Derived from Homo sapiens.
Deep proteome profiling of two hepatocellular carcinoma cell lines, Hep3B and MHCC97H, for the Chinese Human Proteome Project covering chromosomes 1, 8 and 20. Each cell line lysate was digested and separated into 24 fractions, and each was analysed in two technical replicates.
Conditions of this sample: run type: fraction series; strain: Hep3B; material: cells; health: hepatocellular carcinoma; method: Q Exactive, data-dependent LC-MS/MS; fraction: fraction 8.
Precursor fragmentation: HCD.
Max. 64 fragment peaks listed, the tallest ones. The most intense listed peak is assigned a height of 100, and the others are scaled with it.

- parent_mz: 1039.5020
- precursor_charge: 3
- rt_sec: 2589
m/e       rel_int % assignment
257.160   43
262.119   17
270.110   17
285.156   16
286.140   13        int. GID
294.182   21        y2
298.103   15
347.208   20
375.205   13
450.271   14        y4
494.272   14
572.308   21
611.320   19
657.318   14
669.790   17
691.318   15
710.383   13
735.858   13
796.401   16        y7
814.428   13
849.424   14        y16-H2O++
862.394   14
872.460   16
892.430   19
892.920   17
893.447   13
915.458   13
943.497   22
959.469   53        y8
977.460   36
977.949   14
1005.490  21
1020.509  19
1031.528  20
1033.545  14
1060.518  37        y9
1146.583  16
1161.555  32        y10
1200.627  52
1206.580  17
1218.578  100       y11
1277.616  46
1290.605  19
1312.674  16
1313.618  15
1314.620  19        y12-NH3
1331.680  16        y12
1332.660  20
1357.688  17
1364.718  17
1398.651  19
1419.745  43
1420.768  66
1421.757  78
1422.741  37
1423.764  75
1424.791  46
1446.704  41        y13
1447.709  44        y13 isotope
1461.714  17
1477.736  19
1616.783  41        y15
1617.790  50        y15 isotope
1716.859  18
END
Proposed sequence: (ac)-EEEDKKEDVGTVVGIDLGTTYSC(cam)VGVFK - high, 85%
Formula: C135H214N32O50S
Precursor error: -2.1 ppm
Intensity explained: 30%
Backbone bonds with an ion: 10 of 27
Protein: Endoplasmic reticulum chaperone BiP (HSPA5, P11021)
Position in protein: 19-46
Species: Homo sapiens
Observed mass: 3115.484 Da
Residues whose order the peaks leave open: E1-V13, G14-I15, S22-V24, G25-V26, F27-K28